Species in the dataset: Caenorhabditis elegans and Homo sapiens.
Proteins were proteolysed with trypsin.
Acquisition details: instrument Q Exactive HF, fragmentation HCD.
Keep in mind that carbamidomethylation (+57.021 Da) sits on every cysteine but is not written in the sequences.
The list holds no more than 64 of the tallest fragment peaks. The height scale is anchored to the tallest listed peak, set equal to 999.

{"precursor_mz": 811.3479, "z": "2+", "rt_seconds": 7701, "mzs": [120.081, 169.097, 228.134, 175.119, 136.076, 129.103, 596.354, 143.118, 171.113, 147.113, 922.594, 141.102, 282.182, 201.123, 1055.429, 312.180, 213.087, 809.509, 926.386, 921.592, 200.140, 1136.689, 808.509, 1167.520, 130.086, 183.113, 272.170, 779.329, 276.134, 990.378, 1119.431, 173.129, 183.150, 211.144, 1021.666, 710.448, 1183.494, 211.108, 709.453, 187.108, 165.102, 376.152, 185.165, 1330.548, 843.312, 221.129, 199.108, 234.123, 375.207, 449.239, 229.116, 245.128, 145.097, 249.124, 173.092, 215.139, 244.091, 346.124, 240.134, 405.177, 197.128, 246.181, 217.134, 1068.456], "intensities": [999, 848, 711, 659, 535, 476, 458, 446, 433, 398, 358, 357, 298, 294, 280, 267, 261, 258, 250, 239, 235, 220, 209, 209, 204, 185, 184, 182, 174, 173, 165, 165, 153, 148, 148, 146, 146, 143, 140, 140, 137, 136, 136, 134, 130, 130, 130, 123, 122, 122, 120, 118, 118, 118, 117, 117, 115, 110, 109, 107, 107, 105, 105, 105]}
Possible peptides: {"INFQEFCEM[Oxidation]MTR": "55%", "INFQEFCEMM[Oxidation]TR": "40%"}
The doubt is over which residue is modified.
Neutral mass: 1620.681 Da
Peaks accounted for under the best match: 120.081 = immonium F, 175.119 = y1, 200.140 = a2, 211.108 = b2-17, 228.134 = b2, 375.207 = b3, 405.177 = int FQE, 843.312 = y6, 926.386 = y7-64, 990.378 = y7, 1055.429 = y8-64, 1068.456 = b8, 1119.431 = y8, 1183.494 = y9-64